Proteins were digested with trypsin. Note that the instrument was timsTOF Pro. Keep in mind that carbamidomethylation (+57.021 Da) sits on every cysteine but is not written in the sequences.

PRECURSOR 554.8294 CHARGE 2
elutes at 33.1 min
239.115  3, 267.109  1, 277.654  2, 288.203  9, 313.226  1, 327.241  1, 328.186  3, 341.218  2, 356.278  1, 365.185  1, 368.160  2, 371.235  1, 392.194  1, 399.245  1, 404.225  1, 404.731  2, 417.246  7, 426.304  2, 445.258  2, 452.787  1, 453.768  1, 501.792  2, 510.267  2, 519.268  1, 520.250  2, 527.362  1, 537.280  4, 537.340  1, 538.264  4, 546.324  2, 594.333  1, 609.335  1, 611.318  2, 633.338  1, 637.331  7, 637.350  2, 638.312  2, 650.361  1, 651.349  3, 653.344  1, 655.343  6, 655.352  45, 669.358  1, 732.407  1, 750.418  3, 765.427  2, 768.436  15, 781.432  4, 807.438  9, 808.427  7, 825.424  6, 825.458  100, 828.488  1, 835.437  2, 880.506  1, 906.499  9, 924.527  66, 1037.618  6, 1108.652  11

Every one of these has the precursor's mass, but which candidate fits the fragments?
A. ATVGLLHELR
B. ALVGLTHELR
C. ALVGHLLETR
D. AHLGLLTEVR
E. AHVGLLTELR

Option B: ALVGLTHELR. Totals of matched b and y ions: 3 for A, 8 for B, 6 for C, 1 for D and 3 for E.

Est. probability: 99%
Peak labels:
* 239.115 = int(TH)
* 267.109 = int(HE)
* 288.203 = y2
* 313.226 = a4
* 341.218 = b4
* 404.225 = y7-H2O++
* 417.246 = y3
* 537.280 = y4-NH3
* 537.340 = b6-H2O
* 655.352 = y5
* 768.436 = y6
* 808.427 = y7-NH3
* 825.458 = y7
* 924.527 = y8
* 1037.618 = y9
* 1108.652 = precursor